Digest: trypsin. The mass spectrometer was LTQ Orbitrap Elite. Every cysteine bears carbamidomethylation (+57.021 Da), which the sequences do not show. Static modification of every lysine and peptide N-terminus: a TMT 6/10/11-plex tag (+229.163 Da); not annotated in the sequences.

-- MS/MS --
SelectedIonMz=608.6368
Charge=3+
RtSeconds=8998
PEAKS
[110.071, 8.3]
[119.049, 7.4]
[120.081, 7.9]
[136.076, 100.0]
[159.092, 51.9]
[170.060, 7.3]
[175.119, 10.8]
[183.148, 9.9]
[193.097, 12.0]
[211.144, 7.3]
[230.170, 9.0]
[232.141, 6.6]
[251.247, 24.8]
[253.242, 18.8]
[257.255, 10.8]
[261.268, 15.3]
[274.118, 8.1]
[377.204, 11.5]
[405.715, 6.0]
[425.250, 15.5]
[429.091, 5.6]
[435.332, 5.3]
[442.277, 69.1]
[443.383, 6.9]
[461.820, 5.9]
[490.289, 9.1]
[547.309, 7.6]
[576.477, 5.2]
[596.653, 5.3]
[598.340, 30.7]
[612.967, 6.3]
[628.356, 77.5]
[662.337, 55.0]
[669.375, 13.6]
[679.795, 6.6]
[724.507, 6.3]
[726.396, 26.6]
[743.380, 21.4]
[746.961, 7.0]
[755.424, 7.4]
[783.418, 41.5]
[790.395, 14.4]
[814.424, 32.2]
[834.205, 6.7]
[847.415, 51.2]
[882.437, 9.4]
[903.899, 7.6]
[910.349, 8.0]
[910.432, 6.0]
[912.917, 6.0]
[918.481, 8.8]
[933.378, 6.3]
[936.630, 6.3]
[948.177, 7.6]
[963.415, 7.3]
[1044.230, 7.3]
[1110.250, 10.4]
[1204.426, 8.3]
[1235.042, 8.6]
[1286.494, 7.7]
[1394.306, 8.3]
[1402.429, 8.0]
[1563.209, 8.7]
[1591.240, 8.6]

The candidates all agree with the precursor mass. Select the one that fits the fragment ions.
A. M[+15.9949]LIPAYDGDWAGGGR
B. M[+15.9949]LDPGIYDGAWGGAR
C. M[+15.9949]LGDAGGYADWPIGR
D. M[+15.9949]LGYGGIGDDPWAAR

Answer: C
Matches among the b and y ions: 4 for A, 3 for B, 12 for C and 4 for D.

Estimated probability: 0.99
Assignments: 175.119 is y1+ +R, 232.141 is y2+ +G, 442.277 is y4+ +PI, 628.356 is y5+ +W, 743.380 is y6+ +D, 814.424 is y7+ +A, 377.204 is b1+ +M[+15.9949], 490.289 is b2+ +L, 547.309 is b3+ +G, 662.337 is b4+ +D, 790.395 is b6+ +AG, 847.415 is b7+ +G, 425.250 is y4-NH3+, 598.340 is b4-CH4SO+, 669.375 is b5-CH4SO+, 726.396 is b6-CH4SO+, 783.418 is b7-CH4SO+, 183.148 is int PI-CO, 211.144 is int PI, 136.076 is imm. Y, 159.092 is imm. W, 230.170 is tag ion